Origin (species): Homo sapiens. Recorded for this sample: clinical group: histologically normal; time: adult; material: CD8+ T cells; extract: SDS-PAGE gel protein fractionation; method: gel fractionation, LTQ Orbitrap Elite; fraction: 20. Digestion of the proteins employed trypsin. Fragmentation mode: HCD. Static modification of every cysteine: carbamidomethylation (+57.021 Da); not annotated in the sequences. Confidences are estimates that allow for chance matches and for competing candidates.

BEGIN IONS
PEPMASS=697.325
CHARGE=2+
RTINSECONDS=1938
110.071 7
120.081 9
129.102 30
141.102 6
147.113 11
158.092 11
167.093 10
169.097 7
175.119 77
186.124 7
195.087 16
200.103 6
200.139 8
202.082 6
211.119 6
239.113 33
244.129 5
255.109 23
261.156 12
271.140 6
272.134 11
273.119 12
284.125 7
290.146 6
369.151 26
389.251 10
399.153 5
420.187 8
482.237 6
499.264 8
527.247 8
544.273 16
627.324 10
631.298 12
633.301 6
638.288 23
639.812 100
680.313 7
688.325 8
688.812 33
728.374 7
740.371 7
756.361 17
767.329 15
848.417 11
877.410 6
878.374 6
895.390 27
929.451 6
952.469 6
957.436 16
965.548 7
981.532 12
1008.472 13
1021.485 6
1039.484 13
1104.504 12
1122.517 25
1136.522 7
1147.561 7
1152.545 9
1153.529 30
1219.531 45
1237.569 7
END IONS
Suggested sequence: DRNIQESNFDR
Chance of being right: 0.99
Competing matches: -
Modifications: none | Elemental formula: C56H88N20O22 | Intensity explained: 60% | Cleavages seen: 9 of 10 | Protein: Transmembrane emp24 domain-containing protein 5 (TMED5, Q9Y3A6) | Residues: 184-194
Peak assignments:
F immonium 120.081
y1-NH3 158.092
y1 175.119
internal SN 202.082
b2-NH3 255.109
b2 272.134
y2-NH3 273.119
y2 290.146
b3-NH3 369.151
y3-NH3 420.187
b4-NH3 482.237
b4 499.264
b5 627.324
y10-NH3^2 631.298
y5 638.288
y10^2 639.812
precursor-H2O^2 688.325
precursor-NH3^2 688.812
b6 756.361
y6 767.329
y7 895.390
b8 957.436
y8 1008.472
b9 1104.504
y9 1122.517
b10 1219.531